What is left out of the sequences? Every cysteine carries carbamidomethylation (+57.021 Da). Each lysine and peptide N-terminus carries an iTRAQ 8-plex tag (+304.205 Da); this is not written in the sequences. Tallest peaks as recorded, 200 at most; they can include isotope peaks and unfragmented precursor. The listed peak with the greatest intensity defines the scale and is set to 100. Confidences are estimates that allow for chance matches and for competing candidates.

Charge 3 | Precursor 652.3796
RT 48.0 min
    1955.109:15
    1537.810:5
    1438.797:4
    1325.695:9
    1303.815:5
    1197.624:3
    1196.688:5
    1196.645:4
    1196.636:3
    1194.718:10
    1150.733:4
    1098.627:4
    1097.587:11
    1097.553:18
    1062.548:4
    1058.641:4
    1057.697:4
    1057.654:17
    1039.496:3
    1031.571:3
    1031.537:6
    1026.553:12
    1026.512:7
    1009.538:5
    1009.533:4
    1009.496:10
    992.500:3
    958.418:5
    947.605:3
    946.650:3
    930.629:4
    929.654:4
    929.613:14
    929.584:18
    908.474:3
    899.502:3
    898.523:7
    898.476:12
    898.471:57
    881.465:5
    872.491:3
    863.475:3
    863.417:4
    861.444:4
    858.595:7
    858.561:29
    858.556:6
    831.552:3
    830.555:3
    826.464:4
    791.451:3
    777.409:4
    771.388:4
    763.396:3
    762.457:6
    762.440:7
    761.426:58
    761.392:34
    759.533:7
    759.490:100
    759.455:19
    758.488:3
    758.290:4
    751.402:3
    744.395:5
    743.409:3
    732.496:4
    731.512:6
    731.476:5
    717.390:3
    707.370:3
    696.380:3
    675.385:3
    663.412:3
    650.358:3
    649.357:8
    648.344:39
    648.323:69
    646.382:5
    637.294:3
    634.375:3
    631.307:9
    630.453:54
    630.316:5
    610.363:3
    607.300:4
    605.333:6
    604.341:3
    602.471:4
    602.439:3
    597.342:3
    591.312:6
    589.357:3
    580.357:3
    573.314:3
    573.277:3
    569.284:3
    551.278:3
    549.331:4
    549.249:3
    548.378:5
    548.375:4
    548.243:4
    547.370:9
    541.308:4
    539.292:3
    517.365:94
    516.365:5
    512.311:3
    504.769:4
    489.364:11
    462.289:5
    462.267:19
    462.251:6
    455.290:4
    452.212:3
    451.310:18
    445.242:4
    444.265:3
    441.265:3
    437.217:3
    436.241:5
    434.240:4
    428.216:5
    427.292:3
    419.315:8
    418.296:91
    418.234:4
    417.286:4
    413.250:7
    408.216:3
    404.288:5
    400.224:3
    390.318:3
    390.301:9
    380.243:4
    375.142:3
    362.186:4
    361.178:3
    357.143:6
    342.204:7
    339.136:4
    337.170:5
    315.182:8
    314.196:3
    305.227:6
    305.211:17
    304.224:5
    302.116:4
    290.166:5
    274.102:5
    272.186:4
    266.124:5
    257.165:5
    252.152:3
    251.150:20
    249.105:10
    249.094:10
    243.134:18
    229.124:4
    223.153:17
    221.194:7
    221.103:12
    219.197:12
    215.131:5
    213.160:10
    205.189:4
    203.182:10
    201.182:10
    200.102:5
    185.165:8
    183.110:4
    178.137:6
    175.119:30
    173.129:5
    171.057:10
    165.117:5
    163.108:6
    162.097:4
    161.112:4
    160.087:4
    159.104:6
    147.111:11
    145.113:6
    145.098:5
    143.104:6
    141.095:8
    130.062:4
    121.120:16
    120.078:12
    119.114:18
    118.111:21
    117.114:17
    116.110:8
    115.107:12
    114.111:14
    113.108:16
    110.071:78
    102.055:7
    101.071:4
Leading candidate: LVLEVAQHLGESTVR (prob. 99%)
Formula: C79[13C]7H147N24[15N]O26; Mass error: +0.8 ppm; Explained intensity: 54%; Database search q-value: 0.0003; Precursor neutral mass: 1954.117 Da; Order not shown by the fragments: S12-V14
Peak identities:
101.071	immonium Q
102.055	immonium E
110.071	immonium H
113.108	tag reporter
114.111	tag reporter
115.107	tag reporter
116.110	tag reporter
117.114	tag reporter
118.111	tag reporter
119.114	tag reporter
121.120	tag reporter
175.119	y1
185.165	int VL-CO
200.102	int AQ
213.160	int VL
243.134	int LE
251.150	int HL
252.152	int HL 13C
257.165	y2-NH3
266.124	int QH
274.102	int GES
305.211	whole tag
342.204	int VLE
390.301	a1
418.296	b1
428.216	int EVAQ
437.217	int HLGE
444.265	y4-H2O
445.242	y4-NH3
462.267	y4
489.364	a2
504.769	y9-H2O^2
517.365	b2
589.357	b8-NH3^2
591.312	y5
630.316	y6-H2O
630.453	b3
631.307	y6-NH3
646.382	parent-H2O^3
648.323	y6
743.409	y7-H2O
744.395	y7-NH3
759.490	b4
761.426	y7
858.561	b5
898.476	y8
929.584	b6
1009.496	y9-NH3
1026.512	y9
1057.654	b7
1097.553	y10
1194.718	b8
1196.636	y11
1325.695	y12
1537.810	y14

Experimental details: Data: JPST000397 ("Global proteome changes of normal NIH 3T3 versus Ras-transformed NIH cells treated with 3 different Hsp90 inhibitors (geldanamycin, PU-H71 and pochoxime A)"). Sample species: Mus musculus. Conditions of this sample: material: cultured fibroblast cells; time: 24 h treatment; medium: DMEM with 10% fetal bovine serum; mixed in run: normal NIH-3T3 and Ras-transformed NIH-3T3 cells treated with vehicle (DMSO), geldanamycin, PU-H71 or pochoxime A. Protease used: trypsin. Acquisition instrument: TripleTOF 5600.